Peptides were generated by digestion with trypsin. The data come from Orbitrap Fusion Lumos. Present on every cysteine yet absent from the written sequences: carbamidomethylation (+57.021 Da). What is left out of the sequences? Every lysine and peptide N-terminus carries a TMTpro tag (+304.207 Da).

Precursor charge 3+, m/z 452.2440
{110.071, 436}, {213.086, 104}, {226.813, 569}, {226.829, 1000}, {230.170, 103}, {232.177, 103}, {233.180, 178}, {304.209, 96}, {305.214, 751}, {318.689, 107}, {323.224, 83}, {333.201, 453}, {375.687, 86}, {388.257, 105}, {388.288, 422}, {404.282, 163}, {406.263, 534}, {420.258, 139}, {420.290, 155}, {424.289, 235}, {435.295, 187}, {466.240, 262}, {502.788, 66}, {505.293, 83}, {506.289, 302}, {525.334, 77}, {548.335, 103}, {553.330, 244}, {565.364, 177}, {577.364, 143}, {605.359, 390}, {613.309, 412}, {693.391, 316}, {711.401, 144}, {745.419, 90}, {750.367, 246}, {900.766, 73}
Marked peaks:
466.240: y(4)
613.309: y(5) +F
750.367: y(6) +H
375.687: y(6)++
506.289: b(2) +SN
605.359: b(3) +V
577.364: a(3)
110.071: imm(H)
305.214: cleaved tag
Proposed peptide: SNVHFFSGR (98%)
Mods: only the fixed ones
Elemental formula: C55[13C]7H92N16[15N]2O16
Precursor error: -0.9 ppm
Share of listed intensity explained: 33%
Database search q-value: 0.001
Measured neutral mass: 1353.710 Da
Residues whose order the peaks leave open: S1-N2, F6-R9